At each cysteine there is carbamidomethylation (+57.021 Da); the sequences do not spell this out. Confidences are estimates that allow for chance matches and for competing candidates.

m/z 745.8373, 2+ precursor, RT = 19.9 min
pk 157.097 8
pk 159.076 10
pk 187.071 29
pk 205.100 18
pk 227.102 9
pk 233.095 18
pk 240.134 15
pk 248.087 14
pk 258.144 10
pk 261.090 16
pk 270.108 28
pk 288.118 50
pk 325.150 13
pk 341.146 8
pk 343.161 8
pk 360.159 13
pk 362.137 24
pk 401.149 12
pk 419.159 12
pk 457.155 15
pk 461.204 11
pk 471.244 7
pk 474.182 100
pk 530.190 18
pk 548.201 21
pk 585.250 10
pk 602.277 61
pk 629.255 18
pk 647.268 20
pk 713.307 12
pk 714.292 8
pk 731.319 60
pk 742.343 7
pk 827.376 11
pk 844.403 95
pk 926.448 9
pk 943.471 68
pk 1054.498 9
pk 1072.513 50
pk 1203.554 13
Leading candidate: GETMEVIEKPEND
Estimated confidence: firm, 99%
Other possibilities: n/a
Modified residues: none; Formula: C61H99N15O26S; Calculated mass: 1489.6606 Da; Share of listed intensity explained: 97%; From protein: Cytoplasmic protein NCK2 (NCK2, O43639); Protein positions: 219-231; Taxon: Homo sapiens; Neutral mass: 1489.660 Da; Order not fixed by the main ion series: G1-E2, P10-E11, N12-D13
Fragment assignments:
  159.076 a2
  187.071 b2
  205.100 internal-TM-CO
  227.102 internal-PE
  233.095 internal-TM
  240.134 internal-EK-H2O
  248.087 y2
  258.144 internal-EK
  261.090 internal-ME
  270.108 b3-H2O
  288.118 b3
  341.146 internal-PEN
  360.159 internal-MEV
  362.137 internal-ETM
  401.149 b4-H2O
  419.159 b4
  457.155 y4-NH3
  461.204 internal-TMEV
  471.244 internal-EVIE
  474.182 y4
  530.190 b5-H2O
  548.201 b5
  585.250 y5-NH3
  602.277 y5
  629.255 b6-H2O
  647.268 b6
  713.307 y6-H2O
  714.292 y6-NH3
  731.319 y6
  742.343 b7-H2O
  827.376 y7-NH3
  844.403 y7
  926.448 y8-NH3
  943.471 y8
  1054.498 y9-H2O
  1072.513 y9
  1203.554 y10

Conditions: In terms of species, the sample is from Homo sapiens. The sample: strain: HEK293T; material: virus-like particles; genotype: GAG-unrelated bait (control). Fragmentation technique: HCD.